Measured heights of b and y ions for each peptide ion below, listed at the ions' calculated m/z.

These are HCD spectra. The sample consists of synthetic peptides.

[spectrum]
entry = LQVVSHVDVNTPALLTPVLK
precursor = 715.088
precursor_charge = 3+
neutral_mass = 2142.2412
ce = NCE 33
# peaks
1) 147.113 / 47 y(1)
2) 242.150 / 100 b(2)
3) 260.197 / 25 y(2)
4) 341.218 / 31 b(3)
5) 456.318 / 89 y(4)
6) 476.315 / 65 y(9)^2+
7) 546.296 / 15 b(10)^2+
8) 557.366 / 32 y(5)
9) 664.378 / 15 b(6)
10) 670.450 / 29 y(6)
11) 763.446 / 14 b(7)
12) 783.534 / 49 y(7)
13) 854.571 / 48 y(8)
14) 878.473 / 37 b(8)
15) 942.533 / 14 b(18)^2+
16) 951.624 / 83 y(9)
17) 977.541 / 28 b(9)
18) 1091.584 / 30 b(10)
19) 1192.632 / 17 b(11)

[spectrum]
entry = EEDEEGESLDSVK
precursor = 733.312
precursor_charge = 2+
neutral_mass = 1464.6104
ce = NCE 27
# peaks
1) 147.113 / 20 y(1)
2) 259.092 / 24 b(2)
3) 333.213 / 8 y(3)
4) 374.119 / 16 b(3)
5) 448.240 / 10 y(4)
6) 561.324 / 7 y(5)
7) 648.356 / 39 y(6)
8) 777.399 / 18 y(7)
9) 834.420 / 100 y(8)
10) 963.463 / 42 y(9)
11) 1207.532 / 30 y(11)

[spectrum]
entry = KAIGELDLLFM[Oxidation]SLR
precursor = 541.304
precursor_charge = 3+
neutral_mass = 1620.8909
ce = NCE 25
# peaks
1) 175.119 / 5 y(1)
2) 200.139 / 1 b(2)
3) 261.639 / 2 y(4)^2+
4) 288.203 / 3 y(2)
5) 313.223 / 2 b(3)
6) 335.173 / 36 y(5)^2+
7) 364.203 / 4 b(7)^2+
8) 375.235 / 16 y(3)
9) 391.715 / 15 y(6)^2+
10) 420.745 / 6 b(8)^2+
11) 448.257 / 5 y(7)^2+
12) 477.287 / 4 b(9)^2+
13) 499.287 / 6 b(5)
14) 522.270 / 37 y(4)
15) 550.821 / 2 b(10)^2+
16) 612.372 / 4 b(6)
17) 624.339 / 3 b(11)^2+
18) 669.339 / 100 y(5)
19) 727.398 / 43 b(7)
20) 782.423 / 25 y(6)
21) 840.483 / 74 b(8)
22) 895.507 / 4 y(7)
23) 953.567 / 27 b(9)
24) 1010.534 / 2 y(8)
25) 1100.635 / 2 b(10)

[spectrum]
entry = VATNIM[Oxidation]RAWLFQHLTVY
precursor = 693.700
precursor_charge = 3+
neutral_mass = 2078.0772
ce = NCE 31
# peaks
1) 171.113 / 97 b(2)
2) 182.081 / 100 y(1)
3) 272.160 / 16 b(3)
4) 281.150 / 34 y(2)
5) 382.197 / 3 y(3)
6) 386.203 / 3 b(4)
7) 437.234 / 4 b(8)^2+
8) 495.281 / 5 y(4)
9) 499.287 / 10 b(5)
10) 530.274 / 13 b(9)^2+
11) 586.816 / 10 b(10)^2+
12) 632.340 / 22 y(5)
13) 717.388 / 4 y(11)^2+
14) 724.379 / 3 b(12)^2+
15) 760.399 / 9 y(6)
16) 790.906 / 20 y(12)^2+
17) 792.909 / 34 b(13)^2+
18) 802.424 / 3 b(7)
19) 847.448 / 18 y(13)^2+
20) 849.451 / 22 b(14)^2+
21) 873.461 / 23 b(8)
22) 899.975 / 46 b(15)^2+
23) 904.469 / 14 y(14)^2+
24) 907.467 / 19 y(7)
25) 949.509 / 12 b(16)^2+
26) 954.993 / 36 y(15)^2+
27) 990.512 / 25 y(16)^2+
28) 1020.551 / 10 y(8)
29) 1059.540 / 15 b(9)
30) 1172.625 / 9 b(10)
31) 1206.631 / 4 y(9)
32) 1447.751 / 9 b(12)

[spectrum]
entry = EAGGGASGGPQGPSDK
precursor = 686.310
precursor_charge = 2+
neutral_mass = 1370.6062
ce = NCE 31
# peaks
1) 147.113 / 5 y(1)
2) 201.087 / 9 b(2)
3) 258.108 / 5 b(3)
4) 262.140 / 8 y(2)
5) 315.130 / 3 b(4)
6) 349.172 / 3 y(3)
7) 372.151 / 5 b(5)
8) 393.193 / 3 y(8)^2+
9) 443.188 / 8 b(6)
10) 446.225 / 29 y(4)
11) 465.220 / 7 y(10)^2+
12) 500.738 / 3 y(11)^2+
13) 503.246 / 61 y(5)
14) 529.249 / 4 y(12)^2+
15) 530.221 / 2 b(7)
16) 557.760 / 4 y(13)^2+
17) 586.271 / 17 y(14)^2+
18) 587.242 / 3 b(8)
19) 621.789 / 5 y(15)^2+
20) 631.305 / 3 y(6)
21) 644.263 / 4 b(9)
22) 728.357 / 32 y(7)
23) 785.379 / 34 y(8)
24) 842.400 / 69 y(9)
25) 869.375 / 5 b(11)
26) 929.432 / 100 y(10)
27) 1000.469 / 27 y(11)
28) 1057.491 / 18 y(12)
29) 1114.512 / 13 y(13)
30) 1171.534 / 28 y(14)

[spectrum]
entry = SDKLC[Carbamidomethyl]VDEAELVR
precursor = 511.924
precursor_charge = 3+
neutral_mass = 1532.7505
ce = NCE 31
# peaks
1) 175.119 / 34 y(1)
2) 194.139 / 1 y(3)^2+
3) 203.066 / 12 b(2)
4) 258.661 / 1 y(4)^2+
5) 274.187 / 26 y(2)
6) 294.179 / 4 y(5)^2+
7) 302.642 / 11 b(5)^2+
8) 331.161 / 7 b(3)
9) 352.176 / 1 b(6)^2+
10) 387.271 / 66 y(3)
11) 409.689 / 13 b(7)^2+
12) 444.245 / 15 b(4)
13) 474.211 / 3 b(8)^2+
14) 509.729 / 1 b(9)^2+
15) 516.314 / 100 y(4)
16) 545.763 / 1 y(9)^2+
17) 587.351 / 93 y(5)
18) 604.276 / 50 b(5)
19) 666.353 / 12 y(11)^2+
20) 703.344 / 15 b(6)
21) 716.394 / 48 y(6)
22) 723.867 / 5 y(12)^2+
23) 818.371 / 19 b(7)
24) 831.421 / 45 y(7)
25) 930.489 / 3 y(8)
26) 947.414 / 10 b(8)
27) 1018.451 / 3 b(9)
28) 1090.520 / 3 y(9)
29) 1147.494 / 2 b(10)
30) 1203.604 / 1 y(10)

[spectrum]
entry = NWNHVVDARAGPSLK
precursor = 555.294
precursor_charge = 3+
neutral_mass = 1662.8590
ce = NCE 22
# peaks
1) 147.113 / 3 y(1)
2) 301.130 / 5 b(2)
3) 400.243 / 100 y(8)^2+
4) 415.172 / 1 b(3)
5) 507.291 / 2 y(10)^2+
6) 546.770 / 3 b(9)^2+
7) 552.231 / 2 b(4)
8) 556.825 / 3 y(11)^2+
9) 625.354 / 7 y(12)^2+
10) 651.300 / 4 b(5)
11) 682.376 / 20 y(13)^2+
12) 702.842 / 3 b(13)^2+
13) 750.368 / 2 b(6)
14) 759.384 / 7 b(14)^2+
15) 775.415 / 1 y(14)^2+
16) 865.395 / 39 b(7)

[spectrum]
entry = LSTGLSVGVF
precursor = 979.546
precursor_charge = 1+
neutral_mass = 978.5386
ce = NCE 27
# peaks
1) 166.086 / 12 y(1)
2) 201.123 / 10 b(2)
3) 265.155 / 16 y(2)
4) 322.176 / 17 y(3)
5) 359.193 / 100 b(4)
6) 421.245 / 22 y(4)
7) 472.277 / 65 b(5)
8) 508.277 / 33 y(5)
9) 559.309 / 50 b(6)
10) 621.361 / 8 y(6)
11) 658.377 / 55 b(7)
12) 678.382 / 5 y(7)
13) 715.398 / 70 b(8)
14) 779.430 / 18 y(8)
15) 814.467 / 75 b(9)
16) 866.462 / 3 y(9)

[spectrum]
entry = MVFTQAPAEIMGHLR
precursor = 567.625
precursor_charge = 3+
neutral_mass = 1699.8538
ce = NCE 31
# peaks
1) 175.119 / 11 y(1)
2) 231.116 / 51 b(2)
3) 288.203 / 8 y(2)
4) 378.185 / 4 b(3)
5) 425.262 / 4 y(3)
6) 463.747 / 4 y(8)^2+
7) 482.283 / 28 y(4)
8) 512.274 / 52 y(9)^2+
9) 547.792 / 19 y(10)^2+
10) 611.822 / 4 y(11)^2+
11) 613.324 / 34 y(5)
12) 662.346 / 5 y(12)^2+
13) 678.328 / 4 b(6)
14) 726.408 / 19 y(6)
15) 735.880 / 5 y(13)^2+
16) 855.451 / 18 y(7)
17) 926.488 / 15 y(8)
18) 1023.540 / 100 y(9)
19) 1094.578 / 23 y(10)